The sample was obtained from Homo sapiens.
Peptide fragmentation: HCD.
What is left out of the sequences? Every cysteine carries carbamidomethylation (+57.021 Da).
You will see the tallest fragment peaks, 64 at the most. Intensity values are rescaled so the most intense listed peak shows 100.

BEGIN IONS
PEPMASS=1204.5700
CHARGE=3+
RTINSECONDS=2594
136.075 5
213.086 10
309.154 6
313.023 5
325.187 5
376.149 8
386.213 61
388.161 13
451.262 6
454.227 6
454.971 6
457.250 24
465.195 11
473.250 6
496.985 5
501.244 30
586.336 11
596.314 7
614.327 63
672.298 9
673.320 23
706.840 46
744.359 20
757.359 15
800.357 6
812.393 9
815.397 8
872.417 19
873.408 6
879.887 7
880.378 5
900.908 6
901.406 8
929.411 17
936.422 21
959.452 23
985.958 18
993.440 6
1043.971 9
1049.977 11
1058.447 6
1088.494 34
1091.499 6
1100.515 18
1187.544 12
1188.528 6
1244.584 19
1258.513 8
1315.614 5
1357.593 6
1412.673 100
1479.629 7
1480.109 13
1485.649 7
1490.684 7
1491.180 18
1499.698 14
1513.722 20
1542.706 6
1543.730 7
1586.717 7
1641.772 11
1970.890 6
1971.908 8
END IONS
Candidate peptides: {"YSHLLPPNSFEGAEEEAVQTPAGVESGAASEAPGGR": "99%"}
Modified residues: none | Matched intensity: 81% | Cleavages seen: 19 of 35 | Protein: LBH domain-containing protein 1 (LBHD1, Q9BQE6) | Location: 195-230 | Order not shown by the fragments: Y1-H3, P6-E14, G23-V24, S30-E31, P33-R36
Annotation: 386.213 (y4) | 457.250 (y5) | 673.320 (y7) | 744.359 (y8) | 815.397 (y9) | 872.417 (y10) | 959.452 (y11) | 1088.494 (y12) | 1244.584 (y14) | 1315.614 (y15) | 1412.673 (y16) | 706.840 (y16^2) | 1513.722 (y17) | 757.359 (y17^2) | 1641.772 (y18) | 1499.698 (y31^2) | 388.161 (b3) | 501.244 (b4) | 614.327 (b5) | 1542.706 (b14) | 900.908 (b16^2) | 936.422 (b17^2) | 1970.890 (b18) | 985.958 (b18^2) | 1049.977 (b19^2) | 1100.515 (b20^2) | 812.393 (y18-H2O^2) | 1490.684 (y31-H2O^2) | 1491.180 (y31-NH3^2) | 596.314 (b5-H2O) | 1091.499 (b20-H2O^2) | 473.250 (a4) | 586.336 (a5) | 309.154 (internal PPN) | 325.187 (internal PAGV) | 451.262 (internal SHLL) | 454.227 (internal PAGVE) | 672.298 (internal PPNSFE) | 136.075 (immonium Y) | 901.406 (b16^2+i) | 1971.908 (b18+i)